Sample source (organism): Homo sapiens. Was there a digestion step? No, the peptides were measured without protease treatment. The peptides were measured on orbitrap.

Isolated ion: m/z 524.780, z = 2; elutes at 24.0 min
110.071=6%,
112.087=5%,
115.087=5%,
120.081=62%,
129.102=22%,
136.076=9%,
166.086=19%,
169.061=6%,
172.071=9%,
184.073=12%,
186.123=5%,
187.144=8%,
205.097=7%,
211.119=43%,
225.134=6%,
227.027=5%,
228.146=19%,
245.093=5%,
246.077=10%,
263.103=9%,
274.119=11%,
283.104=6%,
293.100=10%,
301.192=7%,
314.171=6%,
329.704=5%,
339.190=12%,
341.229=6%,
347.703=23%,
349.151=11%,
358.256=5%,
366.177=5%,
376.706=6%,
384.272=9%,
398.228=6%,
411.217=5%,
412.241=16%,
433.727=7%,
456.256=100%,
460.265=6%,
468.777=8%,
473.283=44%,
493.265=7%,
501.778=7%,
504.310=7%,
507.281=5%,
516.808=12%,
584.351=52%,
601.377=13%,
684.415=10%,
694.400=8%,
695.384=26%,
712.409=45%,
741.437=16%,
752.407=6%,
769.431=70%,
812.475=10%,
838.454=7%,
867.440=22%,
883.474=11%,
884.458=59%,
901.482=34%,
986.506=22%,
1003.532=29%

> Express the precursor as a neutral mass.
Multiplying (m/z − 1.00728) by 2 gives a neutral mass of 1047.545 Da.

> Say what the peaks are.
* 166.086 = y1
* 228.146 = b2
* 341.229 = b3
* 456.256 = b4
* 584.351 = b5
* 712.409 = b6
* 769.431 = b7
* 883.474 = b8
* 263.103 = y2-NH3
* 211.119 = b2-NH3
* 694.400 = b6-H2O
* 695.384 = b6-NH3
* 347.703 = b6-H2O++
* 752.407 = b7-NH3
* 376.706 = b7-NH3++
* 433.727 = b8-NH3++
* 684.415 = a6
* 741.437 = a7
* 172.071 = int(GN)
* 112.087 = immonium R-NH3
* 120.081 = immonium F

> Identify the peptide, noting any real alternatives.
ARLDKQGNF
Conf.: 0.99

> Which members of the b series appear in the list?
b2, b3, b4, b5, b6, b7 and b8.